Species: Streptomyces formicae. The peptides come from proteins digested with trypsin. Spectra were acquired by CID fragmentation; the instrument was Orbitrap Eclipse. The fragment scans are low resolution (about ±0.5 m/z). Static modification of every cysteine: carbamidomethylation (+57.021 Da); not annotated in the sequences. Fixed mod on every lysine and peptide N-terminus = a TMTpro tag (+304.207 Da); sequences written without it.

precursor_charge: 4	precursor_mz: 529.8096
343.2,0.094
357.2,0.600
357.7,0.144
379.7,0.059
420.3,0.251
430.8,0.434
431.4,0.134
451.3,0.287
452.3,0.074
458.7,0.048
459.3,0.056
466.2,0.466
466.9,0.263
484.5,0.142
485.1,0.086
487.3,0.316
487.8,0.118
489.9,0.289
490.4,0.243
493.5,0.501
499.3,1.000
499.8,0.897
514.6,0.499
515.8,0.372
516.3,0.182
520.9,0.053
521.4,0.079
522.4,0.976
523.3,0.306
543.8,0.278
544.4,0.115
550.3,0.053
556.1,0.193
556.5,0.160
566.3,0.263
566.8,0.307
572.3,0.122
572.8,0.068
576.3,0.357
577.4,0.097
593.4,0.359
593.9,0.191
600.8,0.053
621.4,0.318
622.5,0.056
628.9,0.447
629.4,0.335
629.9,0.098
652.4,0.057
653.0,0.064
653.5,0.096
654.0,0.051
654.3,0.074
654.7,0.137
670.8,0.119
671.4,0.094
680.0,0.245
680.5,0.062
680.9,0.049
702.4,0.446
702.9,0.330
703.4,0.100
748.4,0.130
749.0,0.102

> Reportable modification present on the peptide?
No reportable modification.

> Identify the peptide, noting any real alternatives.
DGVHFAVIGGTHVAK, high

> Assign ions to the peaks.
522.4 y2, 514.6 y12+++, 466.2 b6++, 628.9 y10++, 702.4 y11++, 593.4 y9++, 576.3 b3, 621.4 y3, 487.3 y7++, 523.3 y2 13C, 451.3 y1, 543.8 y8++, 420.3 b1, 680.0 b11++, 748.4 b12++, 572.3 b8++, 577.4 b3 13C, 452.3 y1 13C, 622.5 y3 13C, 600.8 b9++